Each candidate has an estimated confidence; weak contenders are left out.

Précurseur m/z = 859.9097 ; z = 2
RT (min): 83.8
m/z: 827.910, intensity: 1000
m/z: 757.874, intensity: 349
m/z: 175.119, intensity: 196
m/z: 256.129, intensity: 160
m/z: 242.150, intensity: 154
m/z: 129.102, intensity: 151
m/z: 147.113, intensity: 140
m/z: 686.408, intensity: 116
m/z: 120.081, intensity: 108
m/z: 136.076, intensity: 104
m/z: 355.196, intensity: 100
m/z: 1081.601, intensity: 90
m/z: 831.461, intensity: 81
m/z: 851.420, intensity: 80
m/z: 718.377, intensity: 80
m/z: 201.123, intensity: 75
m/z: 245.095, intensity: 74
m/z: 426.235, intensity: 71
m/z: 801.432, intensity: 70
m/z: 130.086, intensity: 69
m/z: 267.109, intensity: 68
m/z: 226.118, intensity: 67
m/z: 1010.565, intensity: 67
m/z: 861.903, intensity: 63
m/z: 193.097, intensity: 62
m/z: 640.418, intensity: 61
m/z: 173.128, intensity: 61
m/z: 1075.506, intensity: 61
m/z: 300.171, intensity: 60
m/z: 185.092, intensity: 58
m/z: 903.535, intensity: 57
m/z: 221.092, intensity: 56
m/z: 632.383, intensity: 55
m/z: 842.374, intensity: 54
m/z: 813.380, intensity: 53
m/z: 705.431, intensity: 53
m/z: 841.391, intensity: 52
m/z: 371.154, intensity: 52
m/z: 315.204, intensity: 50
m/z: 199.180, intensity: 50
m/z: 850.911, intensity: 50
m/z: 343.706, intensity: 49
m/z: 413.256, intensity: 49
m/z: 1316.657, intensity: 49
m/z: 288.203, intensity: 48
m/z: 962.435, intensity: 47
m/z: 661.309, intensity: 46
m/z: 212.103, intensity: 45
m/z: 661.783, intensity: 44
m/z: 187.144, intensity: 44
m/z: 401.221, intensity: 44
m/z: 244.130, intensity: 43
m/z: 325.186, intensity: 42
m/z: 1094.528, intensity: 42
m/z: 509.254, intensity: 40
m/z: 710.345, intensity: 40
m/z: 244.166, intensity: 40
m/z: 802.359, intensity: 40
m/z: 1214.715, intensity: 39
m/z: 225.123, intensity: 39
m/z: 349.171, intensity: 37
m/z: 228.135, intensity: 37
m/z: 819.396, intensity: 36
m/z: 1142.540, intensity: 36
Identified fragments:
- y1, 175.119
- b2, 185.092
- a3, 228.135
- b3, 256.129
- y2, 288.203
- b4, 355.196
- b5, 426.235
- y9++, 509.254
- y6, 686.408
- y7, 801.432
- precursor-CH4SO++, 827.910
- precursor-H2O++, 850.911
- precursor-H2O++ M+1, 851.420
Top hit: [Acetyl]-AAAVAM[Oxidation]ETDDAGNRLR (0.99)
Modified residues: acetylation on the N-terminus and oxidation on M6; Formula: C68H115N23O27S; Calculated monoisotopic mass: 1717.8053 Da; Mass error: -0.3 ppm; Bond coverage: 9 of 15; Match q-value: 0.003; Protein match: Mediator of RNA polymerase II transcription subunit 31 (MED31, Q9Y3C7)

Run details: Source species: Homo sapiens. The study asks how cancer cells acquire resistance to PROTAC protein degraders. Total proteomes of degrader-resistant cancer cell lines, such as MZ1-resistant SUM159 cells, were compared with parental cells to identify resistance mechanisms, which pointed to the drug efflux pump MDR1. Recorded for this sample: strain: SUM159; material: cancer cells; resistance: MZ1-resistant; extract: total proteome. Proteins were cut into peptides with trypsin. Tandem mass spectra were obtained by HCD.